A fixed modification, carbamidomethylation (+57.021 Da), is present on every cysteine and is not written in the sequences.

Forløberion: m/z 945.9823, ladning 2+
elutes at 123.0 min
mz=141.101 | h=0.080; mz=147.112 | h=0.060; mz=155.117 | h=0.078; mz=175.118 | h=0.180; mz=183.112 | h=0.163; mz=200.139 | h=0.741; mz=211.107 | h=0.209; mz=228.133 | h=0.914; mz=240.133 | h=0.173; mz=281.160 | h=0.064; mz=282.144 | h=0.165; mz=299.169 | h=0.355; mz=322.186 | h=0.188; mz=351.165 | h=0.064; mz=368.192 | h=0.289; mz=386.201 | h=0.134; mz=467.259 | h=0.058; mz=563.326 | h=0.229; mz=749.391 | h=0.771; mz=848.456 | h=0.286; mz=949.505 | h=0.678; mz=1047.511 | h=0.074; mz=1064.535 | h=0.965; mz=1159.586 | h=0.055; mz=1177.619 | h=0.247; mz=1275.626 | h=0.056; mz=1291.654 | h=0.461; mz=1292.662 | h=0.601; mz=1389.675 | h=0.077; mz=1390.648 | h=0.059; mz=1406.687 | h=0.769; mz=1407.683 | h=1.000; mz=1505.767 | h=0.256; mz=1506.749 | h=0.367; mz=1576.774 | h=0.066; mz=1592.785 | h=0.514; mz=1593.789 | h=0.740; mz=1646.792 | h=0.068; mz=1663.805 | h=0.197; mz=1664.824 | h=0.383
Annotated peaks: y12 M+1 = 1407.683 | y9 = 1064.535 | b2 = 228.133 | y6 = 749.391 | y12 = 1406.687 | a2 = 200.139 | y14 M+1 = 1593.789 | y8 = 949.505 | y11 M+1 = 1292.662 | y14 = 1592.785 | y11 = 1291.654 | b3 = 299.169 | b4-H2O = 368.192 | y7 = 848.456 | y13 = 1505.767 | y10 = 1177.619 | y4 = 563.326 | b2-NH3 = 211.107 | y15 = 1663.805 | y2 = 322.186 | y1 = 175.118 | b3-NH3 = 282.144 | b4 = 386.201 | y9-NH3 = 1047.511 | y15-NH3 = 1646.792 | b3-H2O = 281.160 | b5-H2O = 467.259
Putative peptide: NLASVDNLDTVGEQIFR
ID confidence: almost certain, 99%
Mods: none; Elemental formula: C81H131N23O29; Error: +0.9 ppm; Bond coverage: 13 of 16; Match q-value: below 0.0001; Protein match: Constitutive coactivator of PPAR-gamma-like protein 1,Constitutive coactivator of PPAR-gamma-like protein 2 (MEDL_65602, A0A8S3VKE3); Organism: Mytilus edulis; Neutral mass: 1889.950 Da; Order taken from the database: N1-L2, G12-E13, Q14-I15

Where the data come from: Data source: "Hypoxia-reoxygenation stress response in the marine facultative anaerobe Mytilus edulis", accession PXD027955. The analysed material came from Mytilus edulis. Experimental condition: material: digestive gland mitochondria; extract: phosphoprotein enrichment; treatment: normoxic control. Proteins were digested with trypsin. Instrument = Q Exactive.